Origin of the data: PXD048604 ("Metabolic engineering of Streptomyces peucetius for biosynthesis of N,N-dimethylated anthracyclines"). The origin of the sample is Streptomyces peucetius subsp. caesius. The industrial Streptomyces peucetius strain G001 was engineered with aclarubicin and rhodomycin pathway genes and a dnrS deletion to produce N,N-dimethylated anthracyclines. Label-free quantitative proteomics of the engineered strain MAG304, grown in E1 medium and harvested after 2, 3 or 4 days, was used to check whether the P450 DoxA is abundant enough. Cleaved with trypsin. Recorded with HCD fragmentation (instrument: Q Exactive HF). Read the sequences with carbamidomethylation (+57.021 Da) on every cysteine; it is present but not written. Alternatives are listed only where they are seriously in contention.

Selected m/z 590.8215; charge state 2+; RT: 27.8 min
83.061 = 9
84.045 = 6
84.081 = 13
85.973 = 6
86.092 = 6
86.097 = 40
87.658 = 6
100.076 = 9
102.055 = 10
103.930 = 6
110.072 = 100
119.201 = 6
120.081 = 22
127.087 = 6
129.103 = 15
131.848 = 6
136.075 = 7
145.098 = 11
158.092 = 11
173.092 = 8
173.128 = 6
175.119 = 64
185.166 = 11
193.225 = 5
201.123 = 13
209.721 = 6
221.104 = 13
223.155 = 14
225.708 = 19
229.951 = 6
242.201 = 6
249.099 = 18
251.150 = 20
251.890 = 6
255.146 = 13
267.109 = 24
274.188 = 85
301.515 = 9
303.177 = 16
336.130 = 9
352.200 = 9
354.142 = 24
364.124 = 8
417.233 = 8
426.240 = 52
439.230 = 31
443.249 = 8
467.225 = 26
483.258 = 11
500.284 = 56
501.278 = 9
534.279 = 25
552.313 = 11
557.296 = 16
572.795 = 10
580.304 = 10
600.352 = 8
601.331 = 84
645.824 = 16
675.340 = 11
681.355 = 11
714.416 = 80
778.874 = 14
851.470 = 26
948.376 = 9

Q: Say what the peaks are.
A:
110.072 → immonium H
274.188 → y2
601.331 → y5
714.416 → y6
175.119 → y1
500.284 → y4
426.240 → y7^2
86.097 → immonium L/I
439.230 → a4
467.225 → b4
851.470 → y7
534.279 → y9^2
267.109 → int EH
354.142 → int SEH
251.150 → int HL
249.099 → int EH-18
223.155 → int HL-28
201.123 → b2
552.313 → a5
158.092 → y1-17
483.258 → y4-17
681.355 → b6
580.304 → b5
102.055 → immonium E
352.200 → int HLT
336.130 → int SEH-18
417.233 → y7-18^2
173.128 → a2
84.045 → immonium E-18

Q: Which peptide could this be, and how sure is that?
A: ISEHLTPEVR, secure, 99%